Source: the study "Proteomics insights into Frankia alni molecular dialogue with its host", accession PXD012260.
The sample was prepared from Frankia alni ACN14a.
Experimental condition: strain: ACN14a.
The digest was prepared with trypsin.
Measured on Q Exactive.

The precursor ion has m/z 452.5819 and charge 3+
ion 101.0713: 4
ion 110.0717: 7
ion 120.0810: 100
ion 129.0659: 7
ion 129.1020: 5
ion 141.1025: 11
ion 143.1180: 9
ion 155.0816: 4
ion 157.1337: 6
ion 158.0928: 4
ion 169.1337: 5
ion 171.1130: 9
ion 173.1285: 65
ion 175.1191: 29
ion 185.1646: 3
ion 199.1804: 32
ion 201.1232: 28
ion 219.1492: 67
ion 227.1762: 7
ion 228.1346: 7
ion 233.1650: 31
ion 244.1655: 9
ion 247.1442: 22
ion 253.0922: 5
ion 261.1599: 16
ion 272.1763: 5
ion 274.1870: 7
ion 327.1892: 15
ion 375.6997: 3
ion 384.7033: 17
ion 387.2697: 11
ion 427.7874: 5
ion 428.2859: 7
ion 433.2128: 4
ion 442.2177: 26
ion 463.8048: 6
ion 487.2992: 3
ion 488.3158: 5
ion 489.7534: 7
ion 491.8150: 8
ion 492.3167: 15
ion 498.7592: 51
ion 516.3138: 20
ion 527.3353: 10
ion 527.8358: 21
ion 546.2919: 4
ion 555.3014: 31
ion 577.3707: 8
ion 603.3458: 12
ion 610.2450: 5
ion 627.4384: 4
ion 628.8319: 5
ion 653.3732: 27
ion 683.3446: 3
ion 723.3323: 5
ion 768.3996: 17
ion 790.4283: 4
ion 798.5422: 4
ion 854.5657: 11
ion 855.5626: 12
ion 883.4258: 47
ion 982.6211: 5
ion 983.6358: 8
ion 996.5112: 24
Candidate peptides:
1. VFLLDDHEIVR, near certain, 99%
Modified residues: none | Elemental formula: C62H98N16O18 | Calculated monoisotopic mass: 1354.7245 Da | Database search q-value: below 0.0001 | From protein: Two-component system response regulator (FRAAL3783, Q0RJ86) | Location: 6-16 | Species: Frankia alni | Neutral mass: 1354.724 Da | Stretches of unproven order: none
Ion assignments: y1 at 175.1191, y2 at 274.1870, y3 at 387.2697, y4 at 516.3138, y5 at 653.3732, y5²⁺ at 327.1892, y6 at 768.3996, y6²⁺ at 384.7033, y7 at 883.4258, y7²⁺ at 442.2177, y8 at 996.5112, y8²⁺ at 498.7592, y9²⁺ at 555.3014, y10²⁺ at 628.8319, b2 at 247.1442, y1-NH3 at 158.0928, y6-H2O²⁺ at 375.6997, y7-H2O²⁺ at 433.2128, y8-H2O²⁺ at 489.7534, y9-H2O²⁺ at 546.2919, a2 at 219.1492, internal LL-CO at 199.1804, internal LL at 227.1762, internal FL-CO at 233.1650, internal DH at 253.0922, internal FL at 261.1599, imm. H at 110.0717, imm. F at 120.0810